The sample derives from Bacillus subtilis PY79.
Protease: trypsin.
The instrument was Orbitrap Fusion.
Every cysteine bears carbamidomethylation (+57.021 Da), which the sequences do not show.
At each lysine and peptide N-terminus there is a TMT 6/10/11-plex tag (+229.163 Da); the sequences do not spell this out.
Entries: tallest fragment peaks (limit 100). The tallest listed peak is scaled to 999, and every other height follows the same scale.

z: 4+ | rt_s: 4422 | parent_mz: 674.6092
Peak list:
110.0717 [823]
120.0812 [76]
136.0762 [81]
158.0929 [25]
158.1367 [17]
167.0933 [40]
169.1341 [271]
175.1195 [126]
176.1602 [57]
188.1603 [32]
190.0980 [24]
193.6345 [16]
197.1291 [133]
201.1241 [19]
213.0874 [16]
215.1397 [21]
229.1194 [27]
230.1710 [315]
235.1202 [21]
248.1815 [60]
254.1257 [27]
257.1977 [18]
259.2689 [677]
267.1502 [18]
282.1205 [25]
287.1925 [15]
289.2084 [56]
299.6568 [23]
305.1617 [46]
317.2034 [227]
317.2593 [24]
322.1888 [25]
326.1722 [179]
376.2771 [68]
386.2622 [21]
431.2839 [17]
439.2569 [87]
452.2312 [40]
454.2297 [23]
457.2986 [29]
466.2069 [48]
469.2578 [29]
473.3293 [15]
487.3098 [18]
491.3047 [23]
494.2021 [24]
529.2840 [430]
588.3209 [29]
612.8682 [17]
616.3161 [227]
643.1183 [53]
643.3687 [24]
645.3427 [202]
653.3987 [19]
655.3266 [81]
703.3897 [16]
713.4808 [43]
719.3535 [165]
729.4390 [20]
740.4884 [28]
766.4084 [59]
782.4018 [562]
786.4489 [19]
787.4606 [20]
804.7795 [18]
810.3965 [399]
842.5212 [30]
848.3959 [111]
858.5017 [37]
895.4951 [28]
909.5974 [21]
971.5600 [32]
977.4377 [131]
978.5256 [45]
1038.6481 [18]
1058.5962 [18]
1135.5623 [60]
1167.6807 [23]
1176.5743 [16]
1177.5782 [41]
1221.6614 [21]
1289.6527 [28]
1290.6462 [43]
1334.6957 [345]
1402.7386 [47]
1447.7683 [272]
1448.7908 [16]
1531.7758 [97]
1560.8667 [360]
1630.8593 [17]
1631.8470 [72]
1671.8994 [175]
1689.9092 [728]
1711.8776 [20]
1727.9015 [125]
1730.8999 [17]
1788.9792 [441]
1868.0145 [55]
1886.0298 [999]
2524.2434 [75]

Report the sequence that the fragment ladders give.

The neutral mass calculated from the precursor m/z 674.6092 and charge 4+ is 2694.408 Da.

y ions, from the C-terminus, starting at water plus a proton (19.018):
y1 175.1195: +156.1017 = R
y2 322.1888: +147.0693 = F
y3 469.2578: +147.0690 = F
y5 719.3535: +250.0957 = a gap that could be S + Y
y6 848.3959: +129.0424 = E
y7 977.4377: +129.0418 = E
y8 1334.6957: +357.2580 = K(+229.16)
y10 1560.8667: +226.1710 = a gap consistent with L/I + L/I
y11 1689.9092: +129.0425 = E
y12 1788.9792: +99.0700 = V
y13 1886.0298: +97.0506 = P
Intact peptide (MH+) less the final y ion: 809.39 = an open gap

b ladder as read from the N-terminus, with a proton (1.007) as the base:
b1 317.2034: +316.1961 = S with the terminal +229.16
b3 529.2840: +212.0806 = a gap that could be D + P
b4 616.3161: +87.0321 = S
b6 810.3965: +194.0804 = a gap that could be G + H
b 1135.5623: +325.1658 = an open gap

These steps get as far as S[gap 212.0806]S[gap 194.0804]PVE[gap 226.1710]KEE[gap 250.0957]FFR, leaving the gaps open.

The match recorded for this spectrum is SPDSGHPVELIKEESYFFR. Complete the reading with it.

Gap 212.0806 -> PD (212.080)
Gap 194.0804 -> GH (194.080)
Gap 226.1710 -> LI (226.168)
Gap 250.0957 -> SY (250.095)
Peptide mass: 2694.406 Da (calculated).

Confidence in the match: 0.99
Fragment matches: 175.12 -> y1+ +R | 322.19 -> y2+ +F | 469.26 -> y3+ +F | 719.35 -> y5+ +SY | 848.40 -> y6+ +E | 977.44 -> y7+ +E | 1334.70 -> y8+ +K | 1560.87 -> y10+ +LI | 1689.91 -> y11+ +E | 1788.98 -> y12+ +V | 1886.03 -> y13+ +P | 317.20 -> b1+ +S | 529.28 -> b3+ +PD | 616.32 -> b4+ +S | 810.40 -> b6+ +GH | 454.23 -> b7++ +P | 1135.56 -> b9+ +VE | 158.09 -> y1-NH3+ | 305.16 -> y2-NH3+ | 452.23 -> y3-NH3+ | 1671.90 -> y11-H2O+ | 1868.01 -> y13-H2O+ | 655.33 -> b5-H2O+ | 289.21 -> a1+ | 386.26 -> a2+ | 588.32 -> a4+ | 782.40 -> a6+ | 169.13 -> int(PV-CO) | 197.13 -> int(PV) | 201.12 -> int(VE-CO) | 213.09 -> int(PD) | 229.12 -> int(VE) | 235.12 -> int(HP) | 282.12 -> int(SGH) | 326.17 -> int(PVE) | 439.26 -> int(PVEL) | 487.31 -> int(KE) | 494.20 -> int(PDSGH) | 703.39 -> int(KEES) | 713.48 -> int(ELIK) | 729.44 -> int(IKEE) | 909.60 -> int(PVELIK) | 110.07 -> immonium H | 120.08 -> immonium F | 136.08 -> immonium Y | 230.17 -> cleaved tag